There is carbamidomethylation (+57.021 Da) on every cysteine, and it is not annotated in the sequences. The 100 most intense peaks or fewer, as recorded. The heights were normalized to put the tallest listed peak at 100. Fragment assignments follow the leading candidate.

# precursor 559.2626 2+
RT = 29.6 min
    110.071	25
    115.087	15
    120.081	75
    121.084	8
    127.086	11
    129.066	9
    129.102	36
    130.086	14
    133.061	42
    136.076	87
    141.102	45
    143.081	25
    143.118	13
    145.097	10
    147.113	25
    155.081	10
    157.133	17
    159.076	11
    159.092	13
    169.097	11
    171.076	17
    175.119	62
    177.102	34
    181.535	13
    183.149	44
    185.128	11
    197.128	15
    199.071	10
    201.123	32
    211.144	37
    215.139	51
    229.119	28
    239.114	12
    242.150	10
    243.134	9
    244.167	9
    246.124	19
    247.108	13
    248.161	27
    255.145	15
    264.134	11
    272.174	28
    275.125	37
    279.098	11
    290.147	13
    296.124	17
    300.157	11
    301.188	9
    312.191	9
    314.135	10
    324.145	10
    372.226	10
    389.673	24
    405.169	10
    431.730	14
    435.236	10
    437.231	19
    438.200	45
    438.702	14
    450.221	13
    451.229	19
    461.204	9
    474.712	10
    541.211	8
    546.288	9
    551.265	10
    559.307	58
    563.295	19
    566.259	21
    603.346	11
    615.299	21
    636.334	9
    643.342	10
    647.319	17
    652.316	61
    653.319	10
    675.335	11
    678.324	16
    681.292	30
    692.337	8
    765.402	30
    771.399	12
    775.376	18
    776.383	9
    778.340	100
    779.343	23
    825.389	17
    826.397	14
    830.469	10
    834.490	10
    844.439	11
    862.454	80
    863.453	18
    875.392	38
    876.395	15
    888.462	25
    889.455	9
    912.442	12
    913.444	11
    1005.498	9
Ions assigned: y1 +R = 175.119; y3 +FE = 451.229; y4 +D = 566.259; y5 +D = 681.292; y6 +P = 778.340; y6(2+) = 389.673; y7 +P = 875.392; y7(2+) = 438.200; b2 +EI = 243.134; a2 = 215.139; a3 = 312.191; imm(F) = 120.081; imm(F) 13C = 121.084; y7(2+) 13C = 438.702; y6 13C = 779.343; y7 13C = 876.395
Plausible peptides:
#1 EIPPDDFER, probability 99%
Modifications: none
Elemental formula: C49H72N12O18
Theoretical neutral mass: 1116.5088 Da
Mass error: +1.7 ppm
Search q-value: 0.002
Protein: Phospholipid-transporting ATPase 11C (Atp11c, Q9QZW0)
Residues: 602-610
Precursor neutral mass: 1116.511 Da
Order not fixed by the main ion series: E1-I2, F7-E8

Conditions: The biological material was derived from Mus musculus. Sample conditions: material: liver extracellular matrix scaffold; genotype: wild type (Mfap2+/+ littermate); treatment: carbon tetrachloride (CCl4) injection; time: 8 weeks of CCl4; extract: decellularized insoluble matrix, in-solution digest. The peptides result from digestion with trypsin. Which instrument and fragmentation? LTQ Orbitrap Elite and HCD.